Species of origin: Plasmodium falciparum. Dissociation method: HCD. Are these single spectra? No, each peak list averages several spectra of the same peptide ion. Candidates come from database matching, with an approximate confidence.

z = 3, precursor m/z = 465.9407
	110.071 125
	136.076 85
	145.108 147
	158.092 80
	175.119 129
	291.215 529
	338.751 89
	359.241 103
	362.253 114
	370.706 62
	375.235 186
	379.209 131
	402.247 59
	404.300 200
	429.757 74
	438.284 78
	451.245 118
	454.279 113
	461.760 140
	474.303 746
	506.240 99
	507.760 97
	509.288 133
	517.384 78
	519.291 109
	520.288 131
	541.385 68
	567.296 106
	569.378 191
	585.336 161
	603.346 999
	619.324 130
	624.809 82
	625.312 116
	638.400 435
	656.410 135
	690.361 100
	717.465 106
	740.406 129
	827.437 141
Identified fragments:
175.119: y(1)
375.235: y(3)
474.303: y(4)
603.346: y(5)
740.406: y(6)
370.706: y(6)²⁺
827.437: y(7)
519.291: y(9)²⁺
359.241: b(2)
569.378: b(4)
656.410: b(5)
461.760: b(7)²⁺
158.092: y(1)-NH3
585.336: y(5)-H2O
438.284: b(3)-H2O
638.400: b(5)-H2O
541.385: a(4)
110.071: imm. H
145.108: whole tag
Proposed peptide: [+144.1021]-LTPLSHEVISR
Certainty: almost certain, 99%
PTMs: an iTRAQ 4-plex tag on the N-terminus
Theoretical neutral mass: 1394.8003 Da
Matched intensity: 61%
Residues whose order the peaks leave open: L1-T2, P3-L4, I9-S10